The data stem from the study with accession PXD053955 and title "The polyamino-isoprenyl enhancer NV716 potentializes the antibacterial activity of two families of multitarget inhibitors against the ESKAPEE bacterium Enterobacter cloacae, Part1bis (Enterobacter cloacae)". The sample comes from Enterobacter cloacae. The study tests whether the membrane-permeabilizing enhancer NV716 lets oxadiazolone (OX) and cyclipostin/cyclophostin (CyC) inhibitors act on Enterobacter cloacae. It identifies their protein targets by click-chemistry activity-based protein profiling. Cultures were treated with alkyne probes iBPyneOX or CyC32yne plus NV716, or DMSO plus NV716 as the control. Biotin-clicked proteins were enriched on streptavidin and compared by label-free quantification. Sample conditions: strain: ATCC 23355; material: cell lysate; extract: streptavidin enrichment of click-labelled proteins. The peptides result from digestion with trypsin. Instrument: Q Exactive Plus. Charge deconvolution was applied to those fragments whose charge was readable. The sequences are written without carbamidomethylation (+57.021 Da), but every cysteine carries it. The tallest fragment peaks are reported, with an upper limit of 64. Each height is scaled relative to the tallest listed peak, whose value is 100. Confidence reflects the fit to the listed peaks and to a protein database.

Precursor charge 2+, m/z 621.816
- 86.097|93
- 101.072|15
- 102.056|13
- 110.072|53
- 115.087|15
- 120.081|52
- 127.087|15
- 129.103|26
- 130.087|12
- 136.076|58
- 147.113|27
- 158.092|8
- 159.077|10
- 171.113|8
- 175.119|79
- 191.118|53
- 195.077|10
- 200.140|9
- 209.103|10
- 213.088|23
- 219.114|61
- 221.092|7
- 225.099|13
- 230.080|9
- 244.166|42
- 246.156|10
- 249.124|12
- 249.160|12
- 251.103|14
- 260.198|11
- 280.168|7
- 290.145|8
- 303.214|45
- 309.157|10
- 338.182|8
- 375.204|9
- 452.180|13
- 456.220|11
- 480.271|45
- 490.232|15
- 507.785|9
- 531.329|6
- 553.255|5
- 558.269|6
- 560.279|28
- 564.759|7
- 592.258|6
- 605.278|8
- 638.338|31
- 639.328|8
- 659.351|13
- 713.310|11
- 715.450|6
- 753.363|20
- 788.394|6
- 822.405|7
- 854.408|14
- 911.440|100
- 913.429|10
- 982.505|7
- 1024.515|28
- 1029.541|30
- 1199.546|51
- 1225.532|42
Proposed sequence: AFLGTDSAPHAR
Confidence: high
PTMs: none; Molecular formula: C54H83N17O17; Backbone bonds with an ion: 8 of 11; Protein match: Dihydroorotase (pyrC, A0A0M7HN29); Organism: Enterobacter cloacae; Measured neutral mass: 1241.617 Da
Fragment matches: 86.10: imm(L/I), 110.07: imm(H), 120.08: imm(F), 158.09: y(1)-NH3, 159.08: int GT, 171.11: int LG, 175.12: y(1), 191.12: a(2), 209.10: int HA, 219.11: b(2), 246.16: y(2), 456.22: y(9)++, 480.27: y(4), 490.23: b(10)-H2O++, 638.34: y(6), 753.36: y(7), 854.41: y(8), 911.44: y(9), 1024.52: y(10)